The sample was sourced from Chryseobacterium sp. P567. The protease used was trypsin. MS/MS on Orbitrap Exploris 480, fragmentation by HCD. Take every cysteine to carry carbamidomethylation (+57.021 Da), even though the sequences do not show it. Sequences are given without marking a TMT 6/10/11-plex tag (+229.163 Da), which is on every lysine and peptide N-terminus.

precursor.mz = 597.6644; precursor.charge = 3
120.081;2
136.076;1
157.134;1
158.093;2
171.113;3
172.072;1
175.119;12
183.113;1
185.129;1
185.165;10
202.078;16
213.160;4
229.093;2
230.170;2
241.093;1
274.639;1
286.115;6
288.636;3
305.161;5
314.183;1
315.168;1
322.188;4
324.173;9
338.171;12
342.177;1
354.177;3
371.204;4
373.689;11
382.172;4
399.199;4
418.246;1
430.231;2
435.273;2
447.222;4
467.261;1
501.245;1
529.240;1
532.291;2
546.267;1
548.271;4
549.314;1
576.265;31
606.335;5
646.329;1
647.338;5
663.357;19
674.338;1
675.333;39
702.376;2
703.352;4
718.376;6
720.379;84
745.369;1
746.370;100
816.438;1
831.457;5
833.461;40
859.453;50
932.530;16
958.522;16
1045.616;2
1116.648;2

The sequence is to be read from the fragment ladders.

Precursor: m/z 597.6644; charge: 3+; neutral mass: 1789.971 Da.

y series from the C-terminal end, starting value H2O + H+ (19.018):
y1 175.119: +156.101 = R
y2 322.188: +147.069 = F
y3 435.273: +113.085 = L/I
y4 549.314: +114.041 = N
y5 606.335: +57.021 = G
y6 663.357: +57.022 = G
y7 720.379: +57.022 = G
y8 833.461: +113.082 = L/I
y9 932.530: +99.069 = V
y10 1045.616: +113.086 = L/I
y11 1116.648: +71.032 = A
What remains between the final y ion and the whole peptide (MH+)? 674.33 = an unread stretch

The b-ion series, read from the N-terminus, with a start of 1.007 (one proton):
b2 447.222: +446.215 = maybe C(+57.02) + G, after taking off the terminal +229.16; order not shown
b3 576.265: +129.043 = E
b4 675.333: +99.068 = V
b5 746.370: +71.037 = A
b6 859.453: +113.083 = L/I
b7 958.522: +99.069 = V

So far the sequence reads (446.215 Da)EVALVLGGGNLFR, with masses in place of the unread parts. L = Leu or Ile.

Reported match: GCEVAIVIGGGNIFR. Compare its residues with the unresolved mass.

- (tmt)-GC(cam): calculated 446.215, observed 446.215
Whole peptide: calculated 1789.971 Da, measured 1789.971.

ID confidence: 0.99
Peaks accounted for:
175.12 y1
322.19 y2
435.27 y3
549.31 y4
606.34 y5
663.36 y6
720.38 y7
833.46 y8
932.53 y9
1045.62 y10
1116.65 y11
447.22 b2
576.27 b3
675.33 b4
746.37 b5
859.45 b6
958.52 b7
158.09 y1-NH3
305.16 y2-NH3
418.25 y3-NH3
532.29 y4-NH3
646.33 y6-NH3
703.35 y7-NH3
816.44 y8-NH3
548.27 a3
647.34 a4
718.38 a5
831.46 a6
157.13 int(AI-CO)
171.11 int(VA)
172.07 int(GN)
185.13 int(AI)
185.17 int(IV-CO)
213.16 int(IV)
229.09 int(GGN)
286.12 int(GGGN)
342.18 int(GGNI)
120.08 immonium F
230.17 tag ion